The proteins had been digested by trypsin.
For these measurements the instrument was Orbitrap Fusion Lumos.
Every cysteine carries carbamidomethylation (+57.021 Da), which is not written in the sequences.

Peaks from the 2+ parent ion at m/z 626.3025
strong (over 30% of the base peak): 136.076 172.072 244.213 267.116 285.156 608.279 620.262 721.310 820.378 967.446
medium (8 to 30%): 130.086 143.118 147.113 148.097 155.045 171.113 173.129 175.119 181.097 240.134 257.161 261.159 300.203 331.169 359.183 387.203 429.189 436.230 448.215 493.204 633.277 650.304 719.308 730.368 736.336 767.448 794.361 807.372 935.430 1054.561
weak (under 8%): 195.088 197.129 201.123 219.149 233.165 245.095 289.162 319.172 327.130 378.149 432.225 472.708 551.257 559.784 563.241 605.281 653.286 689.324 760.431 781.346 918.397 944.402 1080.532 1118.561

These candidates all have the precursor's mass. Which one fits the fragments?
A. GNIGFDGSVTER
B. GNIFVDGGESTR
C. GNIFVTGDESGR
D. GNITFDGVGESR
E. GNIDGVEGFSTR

Chosen: C (GNIFVTGDESGR).

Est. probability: 99%
Assignments: 155.05 [b2-NH3] | 172.07 [b2] | 173.13 [internal VT-CO] | 175.12 [y1] | 201.12 [internal VT] | 233.17 [internal IF-CO] | 257.16 [a3] | 261.16 [internal IF] | 285.16 [b3] | 319.17 [y3] | 432.23 [b4] | 448.22 [y4] | 563.24 [y5] | 620.26 [y6] | 721.31 [y7] | 820.38 [y8] | 967.45 [y9] | 1080.53 [y10]